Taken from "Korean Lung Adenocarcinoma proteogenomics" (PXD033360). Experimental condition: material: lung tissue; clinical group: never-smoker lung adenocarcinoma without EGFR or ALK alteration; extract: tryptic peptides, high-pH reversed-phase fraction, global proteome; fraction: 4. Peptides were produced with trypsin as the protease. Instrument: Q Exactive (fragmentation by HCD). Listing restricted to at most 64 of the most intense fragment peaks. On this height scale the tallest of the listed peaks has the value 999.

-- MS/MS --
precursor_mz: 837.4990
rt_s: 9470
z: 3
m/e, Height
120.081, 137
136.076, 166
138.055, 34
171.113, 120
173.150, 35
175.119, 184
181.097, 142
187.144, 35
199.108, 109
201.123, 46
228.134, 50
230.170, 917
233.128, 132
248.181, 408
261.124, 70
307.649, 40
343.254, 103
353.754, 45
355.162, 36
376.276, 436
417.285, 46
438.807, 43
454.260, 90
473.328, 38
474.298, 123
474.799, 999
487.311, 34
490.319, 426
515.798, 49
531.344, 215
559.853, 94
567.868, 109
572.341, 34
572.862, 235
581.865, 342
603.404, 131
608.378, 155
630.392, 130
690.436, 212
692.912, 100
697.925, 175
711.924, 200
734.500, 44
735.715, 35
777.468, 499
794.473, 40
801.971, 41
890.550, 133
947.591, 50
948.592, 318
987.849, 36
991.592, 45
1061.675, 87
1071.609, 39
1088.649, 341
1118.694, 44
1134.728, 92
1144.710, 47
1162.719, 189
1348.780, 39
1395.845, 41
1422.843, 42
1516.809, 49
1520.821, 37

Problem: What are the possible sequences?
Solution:
1) [TMT6plex]-FK[TMT6plex]VDLTPYPTISSINK[TMT6plex] (prob. 0.99)

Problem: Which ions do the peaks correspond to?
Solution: 376.28 -> y1 +K[TMT6plex]; 490.32 -> y2 +N; 603.40 -> y3 +I; 690.44 -> y4 +S; 777.47 -> y5 +S; 890.55 -> y6 +I; 991.59 -> y7 +T; 1088.65 -> y8 +P; 1348.78 -> y10 +PY; 734.50 -> b2 +[TMT6plex]-FK[TMT6plex]; 417.29 -> b3 2+ +V; 948.59 -> b4 +D; 474.80 -> b4 2+; 1061.68 -> b5 +L; 531.34 -> b5 2+; 1162.72 -> b6 +T; 581.87 -> b6 2+; 630.39 -> b7 2+ +P; 1422.84 -> b8 +Y; 711.92 -> b8 2+; 1144.71 -> b6-H2O; 572.86 -> b6-H2O 2+; 801.97 -> b10-H2O 2+; 1134.73 -> a6; 171.11 -> internal TP-CO; 181.10 -> internal TP-H2O; 199.11 -> internal TP; 201.12 -> internal IS; 228.13 -> internal IN; 233.13 -> internal PY-CO; 261.12 -> internal PY; 120.08 -> immonium F; 136.08 -> immonium Y; 230.17 -> tag ion

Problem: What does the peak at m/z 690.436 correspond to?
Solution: m/z 690.436 corresponds to y4, i.e. the last 4 residues (SINK), charge 1+.